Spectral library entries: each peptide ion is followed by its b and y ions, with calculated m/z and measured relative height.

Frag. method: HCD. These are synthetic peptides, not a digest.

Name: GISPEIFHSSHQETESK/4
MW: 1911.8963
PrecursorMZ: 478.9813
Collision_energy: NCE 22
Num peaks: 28
147.113 5 y1
171.113 116 b2
234.145 44 y2
258.145 30 b3
361.172 4 y6^2+
363.187 1 y3
390.511 2 y10^3+
429.701 4 y7^2+
439.534 1 y11^3+
464.235 5 y4
473.217 5 y8^2+
477.228 3 y12^3+
516.733 13 y9^2+
520.243 26 y13^3+
528.261 1 b10^2+
552.594 316 y14^3+
581.604 999 y15^3+
585.263 20 y10^2+
593.278 5 y5
596.791 2 b11^2+
658.797 35 y11^2+
660.820 1 b12^2+
715.339 30 y12^2+
721.336 6 y6
779.860 32 y13^2+
828.387 4 y14^2+
858.395 1 y7
1032.459 1 y9

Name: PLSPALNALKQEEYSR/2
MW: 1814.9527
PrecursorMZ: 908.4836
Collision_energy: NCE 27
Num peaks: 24
175.119 66 y1
211.144 156 b2
298.176 199 b3
425.214 77 y3
466.266 33 b5
554.257 50 y4
579.350 53 b6
683.299 57 y5
693.393 29 b7
759.899 999 y13^2+
764.430 72 b8
803.415 946 y14^2+
811.358 155 y6
859.957 127 y15^2+
877.514 40 b9
939.453 202 y7
1052.537 136 y8
1123.574 130 y9
1237.617 287 y10
1350.701 89 y11
1391.753 48 b13
1421.738 51 y12
1518.791 214 y13
1605.823 96 y14

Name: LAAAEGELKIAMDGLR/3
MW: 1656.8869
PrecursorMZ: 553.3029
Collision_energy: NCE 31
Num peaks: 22
175.119 41 y1
185.128 325 b2
256.166 100 b3
327.203 13 b4
345.224 206 y3
452.258 15 y8^2+
460.251 41 y4
508.800 34 y9^2+
591.292 84 y5
601.832 169 y11^2+
642.309 11 b7
657.342 61 b13^2+
662.329 241 y6
666.353 188 y12^2+
701.872 288 y13^2+
737.390 999 y14^2+
772.909 481 y15^2+
775.413 240 y7
883.488 43 b9
903.508 150 y8
1016.592 90 y9
1202.656 21 y11

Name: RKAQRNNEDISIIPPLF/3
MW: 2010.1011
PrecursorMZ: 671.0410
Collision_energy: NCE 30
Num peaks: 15
166.086 76 y1
279.170 15 y2
376.223 81 y3
377.725 2 b6^2+
473.276 664 y4
499.268 9 b8^2+
556.781 110 b9^2+
586.360 6 y5
613.323 13 b10^2+
656.839 101 b11^2+
713.381 477 b12^2+
769.924 999 b13^2+
818.450 17 b14^2+
866.976 4 b15^2+
923.518 44 b16^2+

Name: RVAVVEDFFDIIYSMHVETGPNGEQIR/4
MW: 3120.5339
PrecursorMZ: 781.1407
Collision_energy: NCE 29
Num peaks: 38
175.119 99 y1
288.203 37 y2
327.214 34 b3
385.214 100 b7^2+
407.214 199 y7^2+
416.262 31 y3
426.282 212 b4
435.725 76 y8^2+
458.748 135 b8^2+
486.249 29 y9^2+
525.351 290 b5
532.282 86 b9^2+
545.304 36 y4
589.796 229 b10^2+
602.326 98 y5
646.338 111 b11^2+
654.393 148 b6
668.834 165 y12^2+
702.880 36 b12^2+
716.369 80 y6
734.354 124 y13^2+
769.420 822 b7
777.870 255 y14^2+
813.421 174 y7
859.402 999 y15^2+
870.443 145 y8
915.944 804 y16^2+
971.490 147 y9
972.486 313 y17^2+
1029.999 394 y18^2+
1063.557 89 b9
1076.033 48 b18^2+
1100.533 169 y10
1103.533 139 y19^2+
1178.584 539 b10
1199.601 81 y11
1291.668 164 b11
1336.660 42 y12

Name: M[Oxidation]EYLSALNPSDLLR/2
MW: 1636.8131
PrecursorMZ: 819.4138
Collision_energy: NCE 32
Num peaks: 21
175.119 94 y1
277.085 598 b2
288.203 37 y2
401.287 182 y3
440.149 999 b3
516.314 26 y4
543.301 4 y10^2+
553.233 89 b4
599.843 3 y11^2+
603.346 25 y5
640.265 29 b5
700.399 644 y6
711.302 39 b6
814.442 458 y7
824.386 21 b7
927.526 373 y8
998.563 348 y9
1085.595 867 y10
1198.679 406 y11
1361.742 186 y12
1490.785 17 y13

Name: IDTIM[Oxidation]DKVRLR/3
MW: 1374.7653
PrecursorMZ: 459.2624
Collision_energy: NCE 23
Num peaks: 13
175.119 8 y1
229.118 226 b2
330.166 29 b3
336.237 72 y5^2+
393.751 15 y6^2+
443.250 4 b4
467.269 98 y7^2+
523.811 120 y8^2+
574.334 843 y9^2+
601.334 4 b10^2+
631.848 999 y10^2+
671.468 4 y5
705.312 8 b6

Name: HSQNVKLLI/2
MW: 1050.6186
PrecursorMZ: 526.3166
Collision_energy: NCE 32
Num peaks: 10
132.102 381 y1
225.098 367 b2
245.186 573 y2
404.227 999 b7^2+
460.769 532 b8^2+
467.200 261 b4
566.268 889 b5
694.363 400 b6
807.447 378 b7
914.567 151 y8

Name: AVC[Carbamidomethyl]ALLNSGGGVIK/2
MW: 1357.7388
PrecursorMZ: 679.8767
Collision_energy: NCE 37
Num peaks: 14
147.113 803 y1
171.113 464 b2
260.197 484 y2
331.143 643 b3
402.181 342 b4
416.287 169 y4
473.308 235 y5
530.330 331 y6
617.362 384 y7
731.405 930 y8
844.489 999 y9
957.573 559 y10
1028.610 450 y11
1188.641 181 y12

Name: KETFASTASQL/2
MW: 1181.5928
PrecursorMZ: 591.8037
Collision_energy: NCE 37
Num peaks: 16
132.102 964 y1
258.145 438 b2
260.160 375 y2
289.153 163 b5^2+
347.193 200 y3
359.193 312 b3
383.193 287 b7^2+
462.227 132 b9^2+
506.261 594 b4
577.298 926 b5
606.309 36 y6
664.330 597 b6
765.378 999 b7
836.415 845 b8
923.447 259 b9
1051.505 153 b10

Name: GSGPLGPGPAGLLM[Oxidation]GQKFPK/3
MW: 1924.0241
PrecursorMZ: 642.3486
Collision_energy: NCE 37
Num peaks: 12
147.113 559 y1
244.166 999 y2
299.135 203 b4
391.234 218 y3
412.219 71 b5
426.226 227 y7^2+
469.241 157 b6
623.315 175 b8
848.426 199 b11
851.444 194 y7
961.510 150 b12
964.528 101 y8

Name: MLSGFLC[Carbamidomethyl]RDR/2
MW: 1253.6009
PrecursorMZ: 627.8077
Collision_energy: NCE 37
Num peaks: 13
175.119 999 y1
245.132 354 b2
290.146 114 y2
332.164 61 b3
360.185 74 y5^2+
433.719 45 y6^2+
462.229 117 y7^2+
505.745 288 y8^2+
562.287 222 y9^2+
923.452 44 y7
965.470 45 b8
1010.484 102 y8
1080.496 230 b9